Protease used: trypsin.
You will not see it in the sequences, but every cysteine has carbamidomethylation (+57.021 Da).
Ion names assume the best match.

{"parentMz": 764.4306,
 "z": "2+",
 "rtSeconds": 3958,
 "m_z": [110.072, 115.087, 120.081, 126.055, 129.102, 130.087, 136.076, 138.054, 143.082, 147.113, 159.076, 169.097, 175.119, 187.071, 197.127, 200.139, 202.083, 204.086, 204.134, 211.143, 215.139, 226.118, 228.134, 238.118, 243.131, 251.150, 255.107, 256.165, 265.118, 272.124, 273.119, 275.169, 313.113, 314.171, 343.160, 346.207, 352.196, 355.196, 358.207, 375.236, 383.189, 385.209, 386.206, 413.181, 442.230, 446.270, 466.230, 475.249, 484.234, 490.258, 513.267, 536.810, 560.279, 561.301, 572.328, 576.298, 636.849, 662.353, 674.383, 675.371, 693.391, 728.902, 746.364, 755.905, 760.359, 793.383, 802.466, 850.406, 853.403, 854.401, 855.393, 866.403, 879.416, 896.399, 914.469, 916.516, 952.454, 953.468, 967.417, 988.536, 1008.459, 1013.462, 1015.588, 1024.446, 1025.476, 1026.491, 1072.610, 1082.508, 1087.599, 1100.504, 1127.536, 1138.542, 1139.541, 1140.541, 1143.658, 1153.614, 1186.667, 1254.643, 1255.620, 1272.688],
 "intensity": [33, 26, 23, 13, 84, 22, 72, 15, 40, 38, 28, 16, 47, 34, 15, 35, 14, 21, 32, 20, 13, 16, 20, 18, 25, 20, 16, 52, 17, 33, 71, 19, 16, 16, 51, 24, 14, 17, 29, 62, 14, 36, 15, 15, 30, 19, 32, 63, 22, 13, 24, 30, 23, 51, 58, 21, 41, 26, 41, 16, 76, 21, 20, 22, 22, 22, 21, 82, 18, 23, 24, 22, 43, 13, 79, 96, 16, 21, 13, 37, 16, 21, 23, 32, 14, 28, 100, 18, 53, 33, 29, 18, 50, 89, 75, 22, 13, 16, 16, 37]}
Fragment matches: 175.119 y1+, 375.236 y3+, 490.258 y4+, 561.301 y5+, 674.383 y6+, 916.516 y8+, 1015.588 y9+, 1072.610 y10+, 536.810 y10++, 1143.658 y11+, 572.328 y11++, 1272.688 y12+, 636.849 y12++, 693.391 y13++, 728.902 y14++, 143.082 b2+, 256.165 b3+, 385.209 b4+, 513.267 b6+, 1153.614 b12+, 358.207 y3-NH3+, 115.087 a2+, 228.134 internal AGV, 314.171 internal ALE
Proposed peptide: AALEAGVNKLADTVR [99%]
PTMs: none
Order not shown by the fragments: N8-K9, T13-V14
Probable co-eluting peptide: TLHPDNM[+15.9949]AAGPASYGMTDTLGR, charge 3, m/z 764.68; its peaks: 215.139 b2+, 352.196 b3+, 446.270 y4+, 793.383 y7+, 850.406 y8+, 896.399 b8+, 1024.446 b10+, 1100.504 y10+